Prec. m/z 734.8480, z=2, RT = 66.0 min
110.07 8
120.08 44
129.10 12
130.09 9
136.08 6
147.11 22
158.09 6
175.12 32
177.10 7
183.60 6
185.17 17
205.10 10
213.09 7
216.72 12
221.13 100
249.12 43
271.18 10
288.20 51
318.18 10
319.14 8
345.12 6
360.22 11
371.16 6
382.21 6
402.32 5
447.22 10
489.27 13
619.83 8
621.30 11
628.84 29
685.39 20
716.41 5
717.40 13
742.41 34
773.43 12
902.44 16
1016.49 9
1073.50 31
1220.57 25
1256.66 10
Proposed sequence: TFFGNC(cam)GPVENVK
How sure: almost certain
Mods: carbamidomethylation on C6
Monoisotopic mass: 1467.6816 Da
Bond coverage: 9 of 12
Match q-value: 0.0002
Organism: Phaffia rhodozyma
Neutral mass: 1467.681 Da
Matched peaks:
120.08  imm(F)
129.10  y1-H2O
130.09  y1-NH3
147.11  y1
177.10  int(FG-CO)
205.10  int(FG)
221.13  a2
249.12  b2
319.14  int(FGN)
360.22  y3
489.27  y4
685.39  y6
742.41  y7
902.44  y8
1016.49  y9
1073.50  y10
1220.57  y11

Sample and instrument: Biological source: Phaffia rhodozyma. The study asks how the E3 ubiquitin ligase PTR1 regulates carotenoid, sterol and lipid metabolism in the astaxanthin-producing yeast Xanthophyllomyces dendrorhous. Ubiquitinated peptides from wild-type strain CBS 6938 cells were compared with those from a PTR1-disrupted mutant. Recorded for this sample: strain: CBS 6938; genotype: wild type; material: cells; time: 12 h culture; extract: K-ε-GG ubiquitin remnant peptide enrichment. Digested with trypsin. MS2 spectra: HCD, acquired on Q Exactive HF-X.